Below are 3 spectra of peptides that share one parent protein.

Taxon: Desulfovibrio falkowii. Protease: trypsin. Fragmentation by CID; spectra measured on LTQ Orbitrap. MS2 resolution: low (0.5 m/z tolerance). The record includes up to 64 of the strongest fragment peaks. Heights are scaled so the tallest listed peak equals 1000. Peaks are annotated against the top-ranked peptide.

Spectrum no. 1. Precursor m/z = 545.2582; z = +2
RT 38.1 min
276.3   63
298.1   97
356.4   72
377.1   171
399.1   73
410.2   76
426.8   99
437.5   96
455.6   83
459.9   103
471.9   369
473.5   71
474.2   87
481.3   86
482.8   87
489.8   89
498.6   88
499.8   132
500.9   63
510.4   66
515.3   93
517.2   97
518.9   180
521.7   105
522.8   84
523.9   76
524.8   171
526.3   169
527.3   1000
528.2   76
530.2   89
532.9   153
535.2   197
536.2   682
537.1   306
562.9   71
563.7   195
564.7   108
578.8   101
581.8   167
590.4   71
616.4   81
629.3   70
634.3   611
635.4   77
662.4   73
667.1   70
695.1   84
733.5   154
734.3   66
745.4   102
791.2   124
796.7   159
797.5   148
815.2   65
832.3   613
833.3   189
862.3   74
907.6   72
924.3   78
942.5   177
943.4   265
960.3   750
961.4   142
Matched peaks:
y_2 276.3
y_3 377.1
y_8-H2O++ 471.9
precursor-H2O++ 536.2
y_6 634.3
y_6 13C 635.4
b_8 943.4
y_8 960.3
y_8 13C 961.4
Proposed peptide: EYYSGLTEK
Chance of being right: 99%
Could also be: n/a

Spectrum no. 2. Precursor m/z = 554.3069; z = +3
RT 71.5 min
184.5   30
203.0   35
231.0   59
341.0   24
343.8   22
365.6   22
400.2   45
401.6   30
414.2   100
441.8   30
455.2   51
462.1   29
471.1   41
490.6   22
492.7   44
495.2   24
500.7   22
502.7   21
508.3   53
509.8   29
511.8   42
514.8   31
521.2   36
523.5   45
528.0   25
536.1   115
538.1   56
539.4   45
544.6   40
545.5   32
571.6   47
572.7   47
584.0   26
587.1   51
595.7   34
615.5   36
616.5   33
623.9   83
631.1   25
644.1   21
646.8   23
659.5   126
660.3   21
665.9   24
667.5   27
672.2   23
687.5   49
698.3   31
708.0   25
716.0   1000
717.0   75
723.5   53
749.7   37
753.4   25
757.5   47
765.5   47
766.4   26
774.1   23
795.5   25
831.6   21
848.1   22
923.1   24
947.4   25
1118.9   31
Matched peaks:
a_2 203.0
b_2 231.0
y_4 400.2
y_5 471.1
y_11++ 623.9
y_12++ 659.5
y_7 698.3
y_13++ 716.0
y_14++ 765.5
Proposed peptide: MVLAQKEYNIAGPVK
Chance of being right: 99%
Could also be: n/a

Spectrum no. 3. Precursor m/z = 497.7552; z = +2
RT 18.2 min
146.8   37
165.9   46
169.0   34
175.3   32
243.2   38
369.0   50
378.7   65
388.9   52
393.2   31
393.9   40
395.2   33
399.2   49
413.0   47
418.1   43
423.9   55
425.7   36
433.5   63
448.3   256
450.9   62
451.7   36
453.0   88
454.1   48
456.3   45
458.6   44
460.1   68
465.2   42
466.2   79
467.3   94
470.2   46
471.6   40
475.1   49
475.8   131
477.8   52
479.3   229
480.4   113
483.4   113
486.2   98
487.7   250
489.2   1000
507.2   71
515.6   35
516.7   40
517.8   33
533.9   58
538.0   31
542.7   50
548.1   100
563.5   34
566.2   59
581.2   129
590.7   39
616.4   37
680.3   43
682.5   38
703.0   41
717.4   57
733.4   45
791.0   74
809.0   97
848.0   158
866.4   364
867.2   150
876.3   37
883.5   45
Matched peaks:
y_1 146.8
y_5 581.2
y_7-H2O 791.0
y_7 809.0
b_8 848.0
y_8 866.4
y_8 13C 867.2
Proposed peptide: KGEVMATMK
Chance of being right: 99%
Could also be: n/a

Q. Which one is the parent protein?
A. Sulfate adenylyltransferase (sat, A0ABQ0EAQ0).

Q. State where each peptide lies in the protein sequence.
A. KGEVMATMK (108-116), MVLAQKEYNIAGPVK (159-173), EYYSGLTEK (401-409).

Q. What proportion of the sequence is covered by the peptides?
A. Coverage 8% (33/423 residues).